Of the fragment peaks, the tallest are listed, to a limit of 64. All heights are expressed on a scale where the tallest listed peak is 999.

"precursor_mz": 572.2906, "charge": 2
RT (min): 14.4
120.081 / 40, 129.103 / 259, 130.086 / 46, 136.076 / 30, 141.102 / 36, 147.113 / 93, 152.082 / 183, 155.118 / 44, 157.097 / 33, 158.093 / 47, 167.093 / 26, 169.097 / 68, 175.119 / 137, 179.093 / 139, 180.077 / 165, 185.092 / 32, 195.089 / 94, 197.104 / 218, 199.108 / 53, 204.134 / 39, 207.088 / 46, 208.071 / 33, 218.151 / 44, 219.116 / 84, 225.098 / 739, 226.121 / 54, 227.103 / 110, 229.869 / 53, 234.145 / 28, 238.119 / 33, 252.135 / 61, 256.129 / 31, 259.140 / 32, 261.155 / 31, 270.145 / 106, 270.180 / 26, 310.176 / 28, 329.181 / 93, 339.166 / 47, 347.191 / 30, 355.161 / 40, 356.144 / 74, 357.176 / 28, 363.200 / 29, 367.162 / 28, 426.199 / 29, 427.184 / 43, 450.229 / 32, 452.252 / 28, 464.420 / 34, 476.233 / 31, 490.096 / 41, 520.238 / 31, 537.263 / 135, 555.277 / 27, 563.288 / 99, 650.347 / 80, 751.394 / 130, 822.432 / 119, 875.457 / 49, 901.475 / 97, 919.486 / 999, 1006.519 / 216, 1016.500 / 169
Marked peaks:
141.102  int PA-CO
157.097  int SP-CO
158.093  y1-NH3
169.097  int PA
175.119  y1
185.092  int SP
197.104  a2
207.088  b2-H2O
225.098  b2
238.119  int SPA-H2O
252.135  int PAT-H2O
256.129  int SPA
259.140  y2-NH3
270.145  int PAT
357.176  int SPAT
363.200  y3
450.229  y4
520.238  y5-NH3
537.263  y5
563.288  prec-H2O++
650.347  y6
751.394  y7
822.432  y8
901.475  y9-H2O
919.486  y9
1006.519  y10
Assignment: HSPATISSSTR
Estimated confidence: 99%
Mods: none
Elemental formula: C46H78N16O18
Calculated monoisotopic mass: 1142.5680 Da
Explained intensity: 59%
Protein: T-box transcription factor TBX3 (TBX3, O15119)
Residues: 437-447
Organism: Homo sapiens
Precursor neutral mass: 1142.567 Da

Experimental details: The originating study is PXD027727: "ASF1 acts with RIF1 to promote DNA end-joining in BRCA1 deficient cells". The sample was taken from Homo sapiens. Sample details: strain: HEK293T; material: cells; genotype: overexpression of SFB-tagged ASF1A; treatment: bait: SFB-ASF1A; extract: tandem affinity purification. The digesting enzyme was trypsin. MS2 spectra: HCD, acquired on Q Exactive HF.